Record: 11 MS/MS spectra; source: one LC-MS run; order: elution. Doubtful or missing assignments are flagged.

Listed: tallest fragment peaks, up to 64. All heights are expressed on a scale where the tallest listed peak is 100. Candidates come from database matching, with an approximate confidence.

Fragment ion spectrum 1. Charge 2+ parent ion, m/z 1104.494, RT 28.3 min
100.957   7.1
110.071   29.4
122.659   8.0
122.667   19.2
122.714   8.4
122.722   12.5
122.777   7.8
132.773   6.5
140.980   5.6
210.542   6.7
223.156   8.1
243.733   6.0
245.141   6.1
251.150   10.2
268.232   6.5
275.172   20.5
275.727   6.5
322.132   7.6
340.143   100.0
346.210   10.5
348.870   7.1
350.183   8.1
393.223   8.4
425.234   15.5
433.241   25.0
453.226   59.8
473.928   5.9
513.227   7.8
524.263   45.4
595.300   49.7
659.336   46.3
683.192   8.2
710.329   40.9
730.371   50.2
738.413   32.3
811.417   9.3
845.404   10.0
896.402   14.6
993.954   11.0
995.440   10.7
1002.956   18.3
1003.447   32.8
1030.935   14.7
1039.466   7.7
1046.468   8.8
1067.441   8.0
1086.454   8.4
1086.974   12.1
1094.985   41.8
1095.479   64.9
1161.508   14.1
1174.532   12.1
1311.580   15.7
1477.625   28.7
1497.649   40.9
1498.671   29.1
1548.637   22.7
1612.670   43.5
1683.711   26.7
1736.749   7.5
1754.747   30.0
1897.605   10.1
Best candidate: MAHIAAN(deam)GEHQSNDAPESAGAK as its M+1 isotope, 0.90
Ions assigned:
275.172 → y3
346.210 → y4
433.241 → y5
659.336 → y7
730.371 → y8
845.404 → y9
1046.468 → y11
1174.532 → y12
1311.580 → y13
1497.649 → y15
1612.670 → y16
1683.711 → y17
1754.747 → y18
1002.956 → y20++
340.143 → b3
453.226 → b4
524.263 → b5
595.300 → b6
710.329 → b7
896.402 → b9
1161.508 → b11
1477.625 → b14
1548.637 → b15
995.440 → b20++
1030.935 → b21++
1736.749 → y18-H2O
993.954 → y20-H2O++
322.132 → b3-H2O
425.234 → a4
1094.985 → p-H2O++
1095.479 → p-NH3++
223.156 → int HI-CO
251.150 → int HI
393.223 → int AHIA
513.227 → int PESAGA
110.071 → immonium H

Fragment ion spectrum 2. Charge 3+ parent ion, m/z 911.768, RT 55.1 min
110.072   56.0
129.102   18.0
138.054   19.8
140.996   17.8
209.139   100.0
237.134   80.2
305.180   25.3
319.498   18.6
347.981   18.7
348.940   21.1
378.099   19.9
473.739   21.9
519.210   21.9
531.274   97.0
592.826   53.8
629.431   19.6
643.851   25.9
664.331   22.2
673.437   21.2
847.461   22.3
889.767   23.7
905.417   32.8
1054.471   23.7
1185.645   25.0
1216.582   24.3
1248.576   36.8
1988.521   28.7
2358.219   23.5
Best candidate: HVSESENSLAM(ox)EDTPTEVKVPEASK as its M+3 isotope, 0.60
Ions assigned:
305.180 → y3
531.274 → y5
592.826 → y11++
237.134 → b2
1054.471 → b10
129.102 → y1-H2O
209.139 → a2
110.072 → immonium H

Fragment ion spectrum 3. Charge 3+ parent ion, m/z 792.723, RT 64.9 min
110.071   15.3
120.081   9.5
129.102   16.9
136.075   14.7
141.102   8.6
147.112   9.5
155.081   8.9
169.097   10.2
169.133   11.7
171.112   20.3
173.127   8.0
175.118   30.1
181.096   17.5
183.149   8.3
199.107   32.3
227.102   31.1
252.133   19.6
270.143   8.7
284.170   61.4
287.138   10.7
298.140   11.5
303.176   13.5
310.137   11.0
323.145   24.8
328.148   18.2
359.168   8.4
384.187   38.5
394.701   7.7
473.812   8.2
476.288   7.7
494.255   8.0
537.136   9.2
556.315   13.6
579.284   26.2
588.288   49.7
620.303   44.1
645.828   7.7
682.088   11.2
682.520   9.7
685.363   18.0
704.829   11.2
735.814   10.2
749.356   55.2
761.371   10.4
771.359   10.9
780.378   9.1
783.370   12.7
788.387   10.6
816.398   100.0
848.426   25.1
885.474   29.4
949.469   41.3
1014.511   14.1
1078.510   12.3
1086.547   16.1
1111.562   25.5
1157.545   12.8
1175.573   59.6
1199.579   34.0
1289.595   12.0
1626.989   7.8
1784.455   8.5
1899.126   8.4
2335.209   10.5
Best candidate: GQHPAEPVPTANPETVEGM(ox)LQR as its M+2 isotope, 0.99
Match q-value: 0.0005
Ions assigned:
175.118 → y1
303.176 → y2
749.356 → y6
848.426 → y7
949.469 → y8
1078.510 → y9
1175.573 → y10
588.288 → y10++
1289.595 → y11
323.145 → b3
359.168 → b7++
816.398 → b8
1014.511 → b10
1199.579 → b12
556.315 → y5-CH4SO
685.363 → y6-CH4SO
885.474 → y8-CH4SO
1111.562 → y10-CH4SO
1157.545 → y10-H2O
579.284 → y10-H2O++
771.359 → y14-NH3++
704.829 → b14-NH3++
141.102 → int PA-CO
169.097 → int PA
171.112 → int PT-CO
181.096 → int PT-H2O
199.107 → int PT
227.102 → int EP
252.133 → int PTA-H2O
270.143 → int PTA
298.140 → int PAE
310.137 → int PET-H2O
328.148 → int PET
384.187 → int PTAN
110.071 → immonium H

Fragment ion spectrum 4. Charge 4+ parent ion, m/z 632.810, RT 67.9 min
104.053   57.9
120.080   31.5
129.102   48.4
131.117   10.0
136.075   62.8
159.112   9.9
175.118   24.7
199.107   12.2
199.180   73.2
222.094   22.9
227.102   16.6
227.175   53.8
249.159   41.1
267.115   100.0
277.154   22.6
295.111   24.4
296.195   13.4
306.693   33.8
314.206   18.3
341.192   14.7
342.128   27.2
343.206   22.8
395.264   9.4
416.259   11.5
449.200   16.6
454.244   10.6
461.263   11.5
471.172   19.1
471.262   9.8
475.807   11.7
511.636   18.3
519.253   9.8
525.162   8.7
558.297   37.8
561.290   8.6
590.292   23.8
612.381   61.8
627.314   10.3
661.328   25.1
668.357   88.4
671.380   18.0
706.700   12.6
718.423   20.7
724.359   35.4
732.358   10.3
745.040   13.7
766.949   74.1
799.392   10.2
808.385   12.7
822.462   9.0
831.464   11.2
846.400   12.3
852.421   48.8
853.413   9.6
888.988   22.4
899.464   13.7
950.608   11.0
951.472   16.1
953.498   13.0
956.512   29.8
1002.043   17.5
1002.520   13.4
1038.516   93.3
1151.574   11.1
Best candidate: MYDDPEDEPPMKEPLKPVAAVR as its M+1 isotope, 0.99
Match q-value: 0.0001; Protein match: TOG domain-containing protein (Mp_6g12110, A0AAF6BR48)
Ions assigned:
175.118 → y1
416.259 → y4
612.381 → y6
306.693 → y6++
950.608 → y9
475.807 → y9++
718.423 → y13++
766.949 → y14++
511.636 → y14+++
831.464 → y15++
888.988 → y16++
953.498 → y17++
1002.043 → y18++
668.357 → y18+++
706.700 → y19+++
745.040 → y20+++
799.392 → y21+++
295.111 → b2
525.162 → b4
822.462 → y15-H2O++
267.115 → a2
199.107 → int PE-CO
227.102 → int PE
342.128 → int DPE
454.244 → int PPMK
471.172 → int PEDE
104.053 → immonium M
136.075 → immonium Y

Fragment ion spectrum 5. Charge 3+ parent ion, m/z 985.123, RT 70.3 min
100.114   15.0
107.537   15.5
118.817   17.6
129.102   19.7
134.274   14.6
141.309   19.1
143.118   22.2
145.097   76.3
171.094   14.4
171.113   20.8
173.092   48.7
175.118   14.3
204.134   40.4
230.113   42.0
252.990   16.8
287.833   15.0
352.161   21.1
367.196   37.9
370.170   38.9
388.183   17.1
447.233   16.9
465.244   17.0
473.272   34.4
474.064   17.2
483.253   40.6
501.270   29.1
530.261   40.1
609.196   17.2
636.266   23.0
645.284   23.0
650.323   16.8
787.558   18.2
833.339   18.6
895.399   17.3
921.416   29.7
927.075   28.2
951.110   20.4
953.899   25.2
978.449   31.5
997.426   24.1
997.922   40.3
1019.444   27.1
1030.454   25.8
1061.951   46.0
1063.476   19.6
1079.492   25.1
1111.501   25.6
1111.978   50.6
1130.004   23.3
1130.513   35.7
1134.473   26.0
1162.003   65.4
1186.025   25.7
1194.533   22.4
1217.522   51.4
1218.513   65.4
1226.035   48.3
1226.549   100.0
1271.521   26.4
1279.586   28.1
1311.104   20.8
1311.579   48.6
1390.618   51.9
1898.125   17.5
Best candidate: TAGTGIQTVESGHQDVVHDVQM(ox)DYYGK as its M+2 isotope, 0.95
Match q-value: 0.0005
Ions assigned:
204.134 → y2
367.196 → y3
530.261 → y4
645.284 → y5
1019.444 → y8
1134.473 → y9
1271.521 → y10
636.266 → y10++
997.426 → y17++
1061.951 → y18++
1111.501 → y19++
1162.003 → y20++
1226.035 → y21++
1311.104 → y23++
173.092 → b2
230.113 → b3
388.183 → b5
501.270 → b6
129.102 → y1-H2O
1079.492 → y19-CH4SO++
1217.522 → y21-NH3++
370.170 → b5-H2O
483.253 → b6-H2O
145.097 → a2
473.272 → a6
978.449 → p-H2O+++
143.118 → int GI-CO
171.113 → int GI
352.161 → int VHD
997.922 → y17++ 13C

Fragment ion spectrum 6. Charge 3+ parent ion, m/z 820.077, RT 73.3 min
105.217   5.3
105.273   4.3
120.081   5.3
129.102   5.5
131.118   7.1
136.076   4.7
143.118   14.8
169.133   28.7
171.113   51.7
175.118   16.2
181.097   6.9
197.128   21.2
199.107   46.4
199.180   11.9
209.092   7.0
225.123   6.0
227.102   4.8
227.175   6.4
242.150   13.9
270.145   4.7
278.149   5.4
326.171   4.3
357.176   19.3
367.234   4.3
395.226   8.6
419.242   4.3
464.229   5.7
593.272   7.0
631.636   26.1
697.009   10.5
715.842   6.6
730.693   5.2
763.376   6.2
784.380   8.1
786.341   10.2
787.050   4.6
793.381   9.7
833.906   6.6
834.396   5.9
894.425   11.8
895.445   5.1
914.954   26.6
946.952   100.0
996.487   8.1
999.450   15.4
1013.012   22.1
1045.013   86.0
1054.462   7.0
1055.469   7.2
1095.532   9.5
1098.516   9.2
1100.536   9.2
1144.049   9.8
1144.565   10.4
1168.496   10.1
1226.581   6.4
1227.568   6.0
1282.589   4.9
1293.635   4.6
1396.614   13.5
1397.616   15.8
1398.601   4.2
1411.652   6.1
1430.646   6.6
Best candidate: VAPTPVPEVHHEDM(ox)QELIMIR as its M+1 isotope, 0.75; alternatively VAPTPVPEVHHEDMQELIM(ox)IR as its M+1 isotope, 0.15
The peaks do not settle the modification site.
Ions assigned (best match):
175.118 → y1
419.242 → y3
715.842 → y11++
833.906 → y13++
946.952 → y15++
996.487 → y16++
1045.013 → y17++
1095.532 → y18++
730.693 → y18+++
171.113 → b2
914.954 → y15-CH4SO++
1013.012 → y17-CH4SO++
143.118 → a2
270.145 → int APT
326.171 → int VPE
395.226 → int PTPV

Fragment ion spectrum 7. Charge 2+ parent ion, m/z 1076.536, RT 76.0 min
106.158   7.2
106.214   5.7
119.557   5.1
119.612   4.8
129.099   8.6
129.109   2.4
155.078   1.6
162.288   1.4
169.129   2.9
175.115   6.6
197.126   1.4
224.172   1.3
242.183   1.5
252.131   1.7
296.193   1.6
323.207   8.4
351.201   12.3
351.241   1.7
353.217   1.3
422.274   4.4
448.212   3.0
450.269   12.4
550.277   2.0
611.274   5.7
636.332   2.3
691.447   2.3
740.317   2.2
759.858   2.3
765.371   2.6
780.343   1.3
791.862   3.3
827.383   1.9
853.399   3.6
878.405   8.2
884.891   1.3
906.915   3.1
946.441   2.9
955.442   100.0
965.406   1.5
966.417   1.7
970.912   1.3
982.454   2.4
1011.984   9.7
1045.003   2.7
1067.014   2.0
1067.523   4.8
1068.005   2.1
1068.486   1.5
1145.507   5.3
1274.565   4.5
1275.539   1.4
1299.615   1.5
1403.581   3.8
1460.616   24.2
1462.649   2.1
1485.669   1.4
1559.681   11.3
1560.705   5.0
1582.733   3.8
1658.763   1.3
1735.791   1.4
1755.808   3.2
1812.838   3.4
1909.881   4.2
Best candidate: KLPGPVVGEEYELEYGTDR as its M+1 isotope, 0.99
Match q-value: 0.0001; Protein match: adenine phosphoribosyltransferase (AXG93_2446s1210, A0A176W6W9)
Ions assigned:
448.212 → y4
611.274 → y5
740.317 → y6
853.399 → y7
982.454 → y8
1145.507 → y9
1274.565 → y10
1403.581 → y11
1460.616 → y12
1559.681 → y13
780.343 → y13++
1658.763 → y14
1755.808 → y15
878.405 → y15++
1812.838 → y16
906.915 → y16++
1909.881 → y17
955.442 → y17++
1011.984 → y18++
242.183 → b2
691.447 → b7
965.406 → y8-NH3
946.441 → y17-H2O++
224.172 → b2-H2O
1067.014 → p-H2O++
1067.523 → p-NH3++
197.126 → int PV
351.201 → int PGPV
353.217 → int GPVV
450.269 → int PGPVV
966.417 → y8-NH3 13C

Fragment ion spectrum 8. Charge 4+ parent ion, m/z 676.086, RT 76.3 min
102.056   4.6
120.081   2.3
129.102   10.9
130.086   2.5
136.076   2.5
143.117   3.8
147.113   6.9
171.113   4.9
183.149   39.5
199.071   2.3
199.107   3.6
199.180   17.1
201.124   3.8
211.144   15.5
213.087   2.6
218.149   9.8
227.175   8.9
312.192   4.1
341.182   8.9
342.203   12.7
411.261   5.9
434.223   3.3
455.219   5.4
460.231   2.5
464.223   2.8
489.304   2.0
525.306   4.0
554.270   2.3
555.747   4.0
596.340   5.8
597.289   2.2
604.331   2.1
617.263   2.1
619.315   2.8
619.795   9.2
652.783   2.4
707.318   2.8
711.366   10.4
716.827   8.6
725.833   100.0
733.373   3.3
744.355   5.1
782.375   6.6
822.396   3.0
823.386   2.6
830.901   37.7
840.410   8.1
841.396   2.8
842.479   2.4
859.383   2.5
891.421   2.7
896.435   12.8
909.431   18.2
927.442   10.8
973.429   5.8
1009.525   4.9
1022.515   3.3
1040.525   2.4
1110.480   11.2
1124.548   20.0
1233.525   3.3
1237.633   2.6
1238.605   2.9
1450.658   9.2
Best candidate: TPIVNADESLPIPDKHNDFYSEAK as its M+1 isotope, 0.99
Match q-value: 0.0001; Protein match: Reticulon-like protein (AXG93_2727s1290, A0A176VCV6)
Ions assigned:
147.113 → y1
218.149 → y2
434.223 → y4
597.289 → y5
744.355 → y6
859.383 → y7
973.429 → y8
1110.480 → y9
555.747 → y9++
619.795 → y10++
1450.658 → y12
725.833 → y12++
782.375 → y13++
830.901 → y14++
554.270 → y14+++
199.107 → b2
312.192 → b3
411.261 → b4
525.306 → b5
596.340 → b6
711.366 → b7
840.410 → b8
927.442 → b9
1040.525 → b10
129.102 → y1-H2O
130.086 → y1-NH3
201.124 → y2-NH3
716.827 → y12-H2O++
822.396 → b8-H2O
823.386 → b8-NH3
909.431 → b9-H2O
1022.515 → b10-H2O
171.113 → a2
183.149 → int PI-CO
211.144 → int PI
213.087 → int PD
341.182 → int PDK
102.056 → immonium E
120.081 → immonium F
136.076 → immonium Y

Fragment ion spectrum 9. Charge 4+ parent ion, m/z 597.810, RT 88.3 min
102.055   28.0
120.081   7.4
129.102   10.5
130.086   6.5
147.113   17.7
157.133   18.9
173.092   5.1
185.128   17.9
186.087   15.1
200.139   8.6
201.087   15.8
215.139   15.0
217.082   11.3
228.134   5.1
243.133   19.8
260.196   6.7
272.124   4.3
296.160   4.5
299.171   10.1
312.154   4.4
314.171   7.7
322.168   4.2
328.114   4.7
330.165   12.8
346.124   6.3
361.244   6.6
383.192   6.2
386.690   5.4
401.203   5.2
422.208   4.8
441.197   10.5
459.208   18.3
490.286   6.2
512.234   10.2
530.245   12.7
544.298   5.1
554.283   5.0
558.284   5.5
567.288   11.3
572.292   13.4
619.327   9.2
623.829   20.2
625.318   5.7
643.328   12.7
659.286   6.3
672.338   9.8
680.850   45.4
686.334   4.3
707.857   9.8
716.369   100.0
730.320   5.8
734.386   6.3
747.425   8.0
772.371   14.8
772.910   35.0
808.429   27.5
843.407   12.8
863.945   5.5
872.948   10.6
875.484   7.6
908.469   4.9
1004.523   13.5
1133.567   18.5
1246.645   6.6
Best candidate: IESELAEALANLEEQKEETLK as its M+1 isotope, 0.99
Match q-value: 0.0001
Ions assigned:
147.113 → y1
260.196 → y2
361.244 → y3
490.286 → y4
619.327 → y5
747.425 → y6
875.484 → y7
1004.523 → y8
1133.567 → y9
567.288 → y9++
1246.645 → y10
623.829 → y10++
680.850 → y11++
716.369 → y12++
772.910 → y13++
808.429 → y14++
872.948 → y15++
908.469 → y16++
243.133 → b2
330.165 → b3
459.208 → b4
572.292 → b5
643.328 → b6
772.371 → b7
843.407 → b8
129.102 → y1-H2O
130.086 → y1-NH3
558.284 → y9-H2O++
672.338 → y11-NH3++
707.857 → y12-NH3++
863.945 → y15-H2O++
312.154 → b3-H2O
441.197 → b4-H2O
554.283 → b5-H2O
625.318 → b6-H2O
215.139 → a2
544.298 → a5
157.133 → int LA-CO
173.092 → int AE-CO
185.128 → int LA
186.087 → int AN
200.139 → int NL-CO
201.087 → int AE
217.082 → int ES
228.134 → int NL
272.124 → int AEA
296.160 → int ELA-H2O
299.171 → int LAN
314.171 → int ELA
328.114 → int ESE-H2O
346.124 → int ESE
401.203 → int SELA
102.055 → immonium E

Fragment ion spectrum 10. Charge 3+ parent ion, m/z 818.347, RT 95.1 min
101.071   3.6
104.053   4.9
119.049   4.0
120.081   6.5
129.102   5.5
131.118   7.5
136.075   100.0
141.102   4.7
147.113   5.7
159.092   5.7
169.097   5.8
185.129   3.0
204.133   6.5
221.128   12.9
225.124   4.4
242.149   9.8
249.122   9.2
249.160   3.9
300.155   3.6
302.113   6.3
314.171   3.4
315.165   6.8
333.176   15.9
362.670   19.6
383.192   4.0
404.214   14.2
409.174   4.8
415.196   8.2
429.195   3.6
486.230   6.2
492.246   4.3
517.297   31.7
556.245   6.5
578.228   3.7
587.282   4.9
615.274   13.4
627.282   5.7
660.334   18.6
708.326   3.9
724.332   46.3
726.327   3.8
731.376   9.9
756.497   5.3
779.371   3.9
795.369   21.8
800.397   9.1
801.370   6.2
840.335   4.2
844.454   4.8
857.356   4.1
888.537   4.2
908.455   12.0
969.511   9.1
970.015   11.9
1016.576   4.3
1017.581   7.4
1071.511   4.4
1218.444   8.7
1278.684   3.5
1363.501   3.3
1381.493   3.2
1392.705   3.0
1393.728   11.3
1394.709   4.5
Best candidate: TFTFDNMMN(deam)DYYIAPAFM(ox)DK as its M+1 isotope, 0.75; alternatively TFTFDN(deam)MMNDYYIAPAFM(ox)DK as its M+1 isotope, 0.10
Ions assigned (best match):
147.113 → y1
409.174 → y3
556.245 → y4
627.282 → y5
724.332 → y6
362.670 → y6++
795.369 → y7
908.455 → y8
1071.511 → y9
249.122 → b2
857.356 → b7
1218.444 → b10
1381.493 → b11
129.102 → y1-H2O
492.246 → y4-CH4SO
660.334 → y6-CH4SO
731.376 → y7-CH4SO
844.454 → y8-CH4SO
1363.501 → b11-H2O
221.128 → a2
141.102 → int AP-CO
169.097 → int AP
185.129 → int IA
578.228 → int PAFM(ox)D
104.053 → immonium M
120.081 → immonium F
136.075 → immonium Y

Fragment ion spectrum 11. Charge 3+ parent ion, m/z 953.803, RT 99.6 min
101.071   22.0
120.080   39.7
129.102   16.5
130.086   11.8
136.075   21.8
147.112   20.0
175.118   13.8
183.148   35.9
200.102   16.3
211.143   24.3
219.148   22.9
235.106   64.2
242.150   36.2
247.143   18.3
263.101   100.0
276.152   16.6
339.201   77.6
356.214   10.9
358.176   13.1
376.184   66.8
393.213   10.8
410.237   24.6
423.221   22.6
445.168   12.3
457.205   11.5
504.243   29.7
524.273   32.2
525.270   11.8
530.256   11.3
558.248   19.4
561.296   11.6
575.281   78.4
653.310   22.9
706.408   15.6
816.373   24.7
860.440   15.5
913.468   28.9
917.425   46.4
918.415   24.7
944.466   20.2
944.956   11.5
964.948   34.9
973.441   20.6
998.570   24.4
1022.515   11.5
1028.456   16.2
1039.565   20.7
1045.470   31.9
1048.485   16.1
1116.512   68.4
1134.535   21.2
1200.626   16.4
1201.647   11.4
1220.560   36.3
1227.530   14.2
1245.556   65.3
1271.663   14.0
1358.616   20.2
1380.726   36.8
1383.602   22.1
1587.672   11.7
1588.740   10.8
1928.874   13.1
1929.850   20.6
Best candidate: DFLQAPLQPLM(ox)DNLEAQTYETFEK as its M+2 isotope, 0.65; alternatively DFLQAPLQPLM(ox)DN(deam)LEAQTYETFEK as its M+1 isotope, 0.25
The 1 Da shift has two readings: isotope or deamidation.
Ions assigned (best match):
147.112 → y1
276.152 → y2
423.221 → y3
524.273 → y4
653.310 → y5
816.373 → y6
917.425 → y7
1045.470 → y8
1116.512 → y9
1245.556 → y10
263.101 → b2
376.184 → b3
504.243 → b4
575.281 → b5
913.468 → b8
129.102 → y1-H2O
130.086 → y1-NH3
1028.456 → y8-NH3
358.176 → b3-H2O
558.248 → b5-NH3
235.106 → a2
183.148 → int PL-CO
200.102 → int QA
211.143 → int PL
242.150 → int LQ
339.201 → int PLQ
410.237 → int LQAP
101.071 → immonium Q
120.080 → immonium F
136.075 → immonium Y

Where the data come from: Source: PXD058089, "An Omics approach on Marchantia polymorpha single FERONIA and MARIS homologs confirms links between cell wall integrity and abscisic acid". Material from Marchantia polymorpha was analysed. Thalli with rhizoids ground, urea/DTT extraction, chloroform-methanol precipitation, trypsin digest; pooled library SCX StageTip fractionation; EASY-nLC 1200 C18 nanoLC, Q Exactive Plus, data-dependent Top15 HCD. The sample: run type: fraction series; material: thallus with rhizoids; pooled conditions: Tak-1, Tak-2, Mpfer-1, Mpmri-1; extract: strong cation exchange fractionation; fraction: SCX fraction 7. The digestion used trypsin. Setup: Q Exactive Plus, HCD.